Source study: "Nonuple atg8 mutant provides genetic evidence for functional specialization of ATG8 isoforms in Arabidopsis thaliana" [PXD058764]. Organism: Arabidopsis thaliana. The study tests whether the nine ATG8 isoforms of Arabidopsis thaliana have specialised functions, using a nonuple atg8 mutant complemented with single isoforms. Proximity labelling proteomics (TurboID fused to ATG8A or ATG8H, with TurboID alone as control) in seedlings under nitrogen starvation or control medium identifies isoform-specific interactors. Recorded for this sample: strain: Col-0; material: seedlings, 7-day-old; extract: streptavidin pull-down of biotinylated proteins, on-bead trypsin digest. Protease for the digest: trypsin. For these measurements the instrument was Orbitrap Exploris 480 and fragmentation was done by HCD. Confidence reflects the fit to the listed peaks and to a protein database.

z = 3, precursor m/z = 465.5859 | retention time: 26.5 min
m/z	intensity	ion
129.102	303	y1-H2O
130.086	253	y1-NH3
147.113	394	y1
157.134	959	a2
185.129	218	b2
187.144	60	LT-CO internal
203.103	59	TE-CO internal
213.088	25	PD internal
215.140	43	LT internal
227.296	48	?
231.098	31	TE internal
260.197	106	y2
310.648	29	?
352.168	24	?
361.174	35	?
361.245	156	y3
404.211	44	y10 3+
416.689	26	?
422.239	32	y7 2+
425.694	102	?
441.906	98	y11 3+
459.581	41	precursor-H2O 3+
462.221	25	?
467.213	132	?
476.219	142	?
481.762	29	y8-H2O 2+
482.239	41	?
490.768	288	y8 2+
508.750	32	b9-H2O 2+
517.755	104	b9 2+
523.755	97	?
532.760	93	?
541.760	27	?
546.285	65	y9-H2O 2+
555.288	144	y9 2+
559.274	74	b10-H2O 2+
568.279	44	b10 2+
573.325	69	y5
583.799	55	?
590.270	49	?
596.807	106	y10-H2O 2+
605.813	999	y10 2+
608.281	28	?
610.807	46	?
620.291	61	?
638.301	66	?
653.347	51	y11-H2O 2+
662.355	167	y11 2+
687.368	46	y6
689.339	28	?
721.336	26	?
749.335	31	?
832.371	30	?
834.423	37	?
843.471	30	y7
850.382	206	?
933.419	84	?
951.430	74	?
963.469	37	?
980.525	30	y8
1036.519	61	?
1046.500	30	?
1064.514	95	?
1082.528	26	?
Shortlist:
#1 ALTEHRNPDTLK (confidence 0.99)
PTMs: none
Error: +3.2 ppm
Backbone bonds with an ion: 10 of 11
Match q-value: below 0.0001